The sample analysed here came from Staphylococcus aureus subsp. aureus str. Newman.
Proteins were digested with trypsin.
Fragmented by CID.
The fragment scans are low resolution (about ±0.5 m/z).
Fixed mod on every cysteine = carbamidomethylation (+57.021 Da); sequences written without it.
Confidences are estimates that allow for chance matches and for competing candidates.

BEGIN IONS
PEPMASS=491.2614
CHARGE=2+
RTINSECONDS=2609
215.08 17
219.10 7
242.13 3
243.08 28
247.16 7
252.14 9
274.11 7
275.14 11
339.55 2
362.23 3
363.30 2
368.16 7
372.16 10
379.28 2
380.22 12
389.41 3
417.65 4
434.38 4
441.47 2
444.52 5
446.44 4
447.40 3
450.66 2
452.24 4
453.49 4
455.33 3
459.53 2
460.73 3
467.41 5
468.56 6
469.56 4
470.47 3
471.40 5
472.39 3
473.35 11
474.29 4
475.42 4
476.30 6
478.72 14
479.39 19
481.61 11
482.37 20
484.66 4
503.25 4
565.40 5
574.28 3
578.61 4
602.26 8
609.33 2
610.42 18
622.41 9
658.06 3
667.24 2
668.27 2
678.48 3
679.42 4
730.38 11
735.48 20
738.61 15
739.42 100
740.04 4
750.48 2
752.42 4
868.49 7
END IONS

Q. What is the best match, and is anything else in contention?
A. LEEMVQPK(+8) (confidence 0.99)

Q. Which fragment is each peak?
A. 215.08 a2, 243.08 b2, 252.14 y2, 362.23 y3-H2O, 372.16 b3, 380.22 y3, 479.39 y4, 482.37 p-H2O^2, 503.25 b4, 574.28 a5, 602.26 b5, 610.42 y5, 730.38 b6, 739.42 y6, 868.49 y7

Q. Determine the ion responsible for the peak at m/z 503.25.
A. m/z 503.25 is labelled b4, which refers to the first 4 residues (LEEM), charge 1+.

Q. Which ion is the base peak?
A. For m/z 739.42, the assignment is y6: the last 6 residues (EMVQPK), charge 1+.

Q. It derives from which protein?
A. Ribosome-binding ATPase YchF (ychF, A0A0H3K6X1), residues 54 to 61.